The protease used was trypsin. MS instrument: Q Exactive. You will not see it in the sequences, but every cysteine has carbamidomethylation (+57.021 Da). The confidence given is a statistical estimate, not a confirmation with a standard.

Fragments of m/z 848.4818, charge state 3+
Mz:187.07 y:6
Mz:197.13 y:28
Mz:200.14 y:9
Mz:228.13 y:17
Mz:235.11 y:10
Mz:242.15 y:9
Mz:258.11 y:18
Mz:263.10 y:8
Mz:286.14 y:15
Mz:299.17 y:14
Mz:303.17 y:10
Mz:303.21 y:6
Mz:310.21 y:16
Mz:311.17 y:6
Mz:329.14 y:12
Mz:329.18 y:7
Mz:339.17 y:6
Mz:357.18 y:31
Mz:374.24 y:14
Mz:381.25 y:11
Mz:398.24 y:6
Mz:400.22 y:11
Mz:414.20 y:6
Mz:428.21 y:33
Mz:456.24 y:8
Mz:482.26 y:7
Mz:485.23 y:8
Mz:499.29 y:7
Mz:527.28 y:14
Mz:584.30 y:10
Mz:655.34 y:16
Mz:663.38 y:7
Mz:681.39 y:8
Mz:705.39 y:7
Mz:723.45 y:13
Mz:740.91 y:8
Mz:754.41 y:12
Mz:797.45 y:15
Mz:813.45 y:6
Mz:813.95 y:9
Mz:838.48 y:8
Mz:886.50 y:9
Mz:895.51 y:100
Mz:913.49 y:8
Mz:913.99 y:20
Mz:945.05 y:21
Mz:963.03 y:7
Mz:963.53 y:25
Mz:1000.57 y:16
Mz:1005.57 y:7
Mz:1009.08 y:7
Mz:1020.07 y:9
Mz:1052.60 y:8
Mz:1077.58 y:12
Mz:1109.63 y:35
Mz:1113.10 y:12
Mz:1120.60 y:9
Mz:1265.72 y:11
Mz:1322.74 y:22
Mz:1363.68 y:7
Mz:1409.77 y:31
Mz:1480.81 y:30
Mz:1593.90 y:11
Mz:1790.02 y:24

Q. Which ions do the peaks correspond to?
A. 187.07 internal AD, 197.13 internal VP, 200.14 internal VQ-28, 228.13 internal VQ, 242.15 b3, 258.11 internal ADA, 286.14 internal VAD, 299.17 internal AVQ, 310.21 internal PVI, 329.18 a4, 339.17 b4-18, 357.18 b4, 374.24 y4, 381.25 internal PVIA, 398.24 internal AVQV, 400.22 a5, 414.20 internal DAVQ, 428.21 b5, 499.29 a6, 527.28 b6, 655.34 b7, 705.39 y15(2+), 723.45 y7, 740.91 y16(2+), 754.41 b8, 797.45 y17(2+), 838.48 y8, 886.50 y19-18(2+), 895.51 y19(2+), 945.05 y20(2+), 1000.57 y21-17(2+), 1009.08 y21(2+), 1109.63 y11, 1265.72 y13, 1322.74 y14, 1409.77 y15, 1480.81 y16, 1593.90 y17, 1790.02 y19

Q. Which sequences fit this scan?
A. AVADAVQVPVIASGGVGTLDHLVAGVK - 90%

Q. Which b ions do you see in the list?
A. b3, b4, b5, b6, b7 and b8.